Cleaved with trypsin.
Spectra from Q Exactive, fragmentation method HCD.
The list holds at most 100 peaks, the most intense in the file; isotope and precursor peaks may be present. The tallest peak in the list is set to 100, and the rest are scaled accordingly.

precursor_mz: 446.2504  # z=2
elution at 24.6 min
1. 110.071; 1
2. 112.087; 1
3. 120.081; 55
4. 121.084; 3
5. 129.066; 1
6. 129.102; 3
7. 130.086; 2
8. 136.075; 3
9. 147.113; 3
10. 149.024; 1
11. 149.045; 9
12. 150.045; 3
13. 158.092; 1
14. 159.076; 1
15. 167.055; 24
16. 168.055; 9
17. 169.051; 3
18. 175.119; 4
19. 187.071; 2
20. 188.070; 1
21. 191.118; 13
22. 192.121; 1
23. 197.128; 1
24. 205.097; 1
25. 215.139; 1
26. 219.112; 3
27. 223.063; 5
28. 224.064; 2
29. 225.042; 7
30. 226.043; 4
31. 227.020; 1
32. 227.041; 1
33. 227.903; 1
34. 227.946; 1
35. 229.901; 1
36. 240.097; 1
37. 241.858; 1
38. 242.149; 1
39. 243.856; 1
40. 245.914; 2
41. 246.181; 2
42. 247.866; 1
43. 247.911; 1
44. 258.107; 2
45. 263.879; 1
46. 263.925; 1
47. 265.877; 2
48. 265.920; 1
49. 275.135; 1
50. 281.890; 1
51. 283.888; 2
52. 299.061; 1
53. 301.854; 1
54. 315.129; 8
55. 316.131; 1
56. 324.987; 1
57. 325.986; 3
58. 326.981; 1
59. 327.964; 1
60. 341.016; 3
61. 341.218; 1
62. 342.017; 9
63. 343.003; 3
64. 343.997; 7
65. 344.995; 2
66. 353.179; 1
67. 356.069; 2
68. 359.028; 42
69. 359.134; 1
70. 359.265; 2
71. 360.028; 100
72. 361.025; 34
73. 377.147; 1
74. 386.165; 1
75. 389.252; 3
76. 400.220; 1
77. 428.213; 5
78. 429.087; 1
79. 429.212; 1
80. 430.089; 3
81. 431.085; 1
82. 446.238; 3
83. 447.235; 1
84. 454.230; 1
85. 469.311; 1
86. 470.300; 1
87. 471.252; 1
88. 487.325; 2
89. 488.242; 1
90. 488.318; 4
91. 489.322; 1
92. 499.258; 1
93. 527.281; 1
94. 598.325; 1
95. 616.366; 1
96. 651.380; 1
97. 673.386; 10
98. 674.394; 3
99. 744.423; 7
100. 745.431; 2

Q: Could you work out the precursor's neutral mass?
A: Applying (m/z − 1.00728) × 2 yields 890.486 Da.

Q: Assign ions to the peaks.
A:
ion	m/z
imm. F	120.081
imm. F isotope	121.084
y1-H2O	129.102
y1-NH3	130.086
y1	147.113
a2	191.118
a2 isotope	192.121
b2	219.112
internal AGE-H2O	240.097
y2	246.181
internal AGE	258.107
internal GEQ	315.129
internal GEQ isotope	316.131
internal QLV	341.218
y3	359.265
internal AGEQ	386.165
internal GEQL	428.213
y4-H2O	469.311
y4-NH3	470.300
y4	487.325
y5	616.366
y6	673.386
y6 isotope	674.394
y7	744.423
y7 isotope	745.431

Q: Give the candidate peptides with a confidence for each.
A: FAGEQLVK (near certain, 99%)

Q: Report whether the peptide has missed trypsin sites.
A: Zero missed sites.

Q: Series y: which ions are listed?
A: y1, y2, y3, y4, y5, y6 and y7.